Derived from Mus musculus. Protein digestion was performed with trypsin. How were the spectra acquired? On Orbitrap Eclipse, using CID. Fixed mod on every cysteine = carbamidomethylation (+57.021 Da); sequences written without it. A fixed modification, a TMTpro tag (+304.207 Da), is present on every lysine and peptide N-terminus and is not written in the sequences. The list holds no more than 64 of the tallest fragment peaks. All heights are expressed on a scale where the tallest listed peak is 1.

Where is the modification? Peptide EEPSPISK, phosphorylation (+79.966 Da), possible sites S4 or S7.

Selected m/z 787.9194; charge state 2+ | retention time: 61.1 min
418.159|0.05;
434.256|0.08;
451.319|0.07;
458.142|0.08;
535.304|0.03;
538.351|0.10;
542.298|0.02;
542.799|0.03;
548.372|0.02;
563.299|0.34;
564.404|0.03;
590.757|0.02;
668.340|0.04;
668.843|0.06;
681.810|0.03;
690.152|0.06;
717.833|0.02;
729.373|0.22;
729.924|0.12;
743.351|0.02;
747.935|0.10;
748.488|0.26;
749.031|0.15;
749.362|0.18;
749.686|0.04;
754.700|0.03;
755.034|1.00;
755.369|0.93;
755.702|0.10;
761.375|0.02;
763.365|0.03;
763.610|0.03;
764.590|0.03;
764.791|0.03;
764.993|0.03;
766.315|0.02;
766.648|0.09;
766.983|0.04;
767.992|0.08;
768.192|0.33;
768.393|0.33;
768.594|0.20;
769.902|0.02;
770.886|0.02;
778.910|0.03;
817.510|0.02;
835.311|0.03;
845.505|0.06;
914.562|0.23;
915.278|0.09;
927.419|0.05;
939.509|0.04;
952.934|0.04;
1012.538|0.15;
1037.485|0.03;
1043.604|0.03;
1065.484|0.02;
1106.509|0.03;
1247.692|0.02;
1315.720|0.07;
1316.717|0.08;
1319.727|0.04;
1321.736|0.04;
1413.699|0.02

S4 accounts for y2 at 538.351, y4 at 748.488 and b6 at 1037.485, which S7 cannot do. The modified site is S4, giving EEPS[+79.9663]PISK.

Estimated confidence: 99%
Fragment annotation:
ion	m/z
y1	451.319
y2	538.351
y4	748.488
y6	1012.538
b1	434.256
b2	563.299
b6	1037.485
y5-H3PO4	817.510
y6-H3PO4	914.562
y7-H3PO4	1043.604
b4-H3PO4	729.373
b6-H3PO4	939.509
b7-H2O	1106.509
a2	535.304
prec-H2O++	778.910